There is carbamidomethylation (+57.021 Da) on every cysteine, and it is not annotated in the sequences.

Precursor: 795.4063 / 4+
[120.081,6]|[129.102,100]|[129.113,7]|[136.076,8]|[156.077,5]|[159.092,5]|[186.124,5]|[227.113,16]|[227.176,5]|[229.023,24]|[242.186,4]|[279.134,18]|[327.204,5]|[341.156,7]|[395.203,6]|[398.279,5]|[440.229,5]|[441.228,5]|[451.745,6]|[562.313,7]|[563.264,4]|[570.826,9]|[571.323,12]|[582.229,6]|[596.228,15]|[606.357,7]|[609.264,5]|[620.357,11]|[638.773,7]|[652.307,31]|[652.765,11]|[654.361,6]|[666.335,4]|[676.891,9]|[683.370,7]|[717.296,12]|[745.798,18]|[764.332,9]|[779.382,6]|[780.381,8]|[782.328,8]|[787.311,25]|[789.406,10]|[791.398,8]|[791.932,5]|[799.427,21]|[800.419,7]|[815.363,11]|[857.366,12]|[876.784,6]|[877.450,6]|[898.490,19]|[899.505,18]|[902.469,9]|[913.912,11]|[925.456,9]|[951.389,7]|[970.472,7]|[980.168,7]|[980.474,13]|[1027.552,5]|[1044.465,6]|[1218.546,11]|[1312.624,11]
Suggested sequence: KLGVTANDVKNVIIWGN(+0.98)HSSTQYPDVNHA
Probability: 0.90
Elemental formula: C140H216N40O45
Precursor mass error: +3.7 ppm
Matched intensity: 35%
Protein: Malate dehydrogenase, cytoplasmic (MDH1, P40925)
Position in protein: 170-198
Organism: Homo sapiens
Residues whose order the peaks leave open: K1-L2, G3-V4, T5-D8, K10-N11, G16-H18, T21-Q22, P24-D25, H28-A29
Peaks accounted for:
[120.081,6] <none>|[129.102,100] <none>|[129.113,7] <none>|[136.076,8] <immonium Y>|[156.077,5] <none>|[159.092,5] <immonium W>|[186.124,5] <none>|[227.113,16] <y2>|[227.176,5] <none>|[229.023,24] <none>|[242.186,4] <b2>|[279.134,18] <none>|[327.204,5] <int(NVI)>|[341.156,7] <y3>|[395.203,6] <none>|[398.279,5] <b4>|[440.229,5] <y4>|[441.228,5] <none>|[451.745,6] <none>|[562.313,7] <b11-NH3^2>|[563.264,4] <none>|[570.826,9] <b11^2>|[571.323,12] <b11^2+i>|[582.229,6] <none>|[596.228,15] <none>|[606.357,7] <none>|[609.264,5] <none>|[620.357,11] <b12^2>|[638.773,7] <none>|[652.307,31] <y6>|[652.765,11] <none>|[654.361,6] <b18^3>|[666.335,4] <none>|[676.891,9] <b13^2>|[683.370,7] <b19^3>|[717.296,12] <none>|[745.798,18] <none>|[764.332,9] <y14^2>|[779.382,6] <none>|[780.381,8] <none>|[782.328,8] <none>|[787.311,25] <none>|[789.406,10] <none>|[791.398,8] <none>|[791.932,5] <none>|[799.427,21] <b8>|[800.419,7] <none>|[815.363,11] <y7>|[857.366,12] <y15^2>|[876.784,6] <none>|[877.450,6] <none>|[898.490,19] <b9>|[899.505,18] <none>|[902.469,9] <none>|[913.912,11] <y16^2>|[925.456,9] <none>|[951.389,7] <none>|[970.472,7] <none>|[980.168,7] <none>|[980.474,13] <none>|[1027.552,5] <none>|[1044.465,6] <y9>|[1218.546,11] <y11>|[1312.624,11] <none>

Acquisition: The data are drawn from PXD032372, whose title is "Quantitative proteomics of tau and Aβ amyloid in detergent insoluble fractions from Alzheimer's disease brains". The sample derives from Homo sapiens. Sample details: material: frontal cortex; clinical group: Alzheimer's disease. Digest: Lys-N. These are HCD spectra acquired on Orbitrap Eclipse.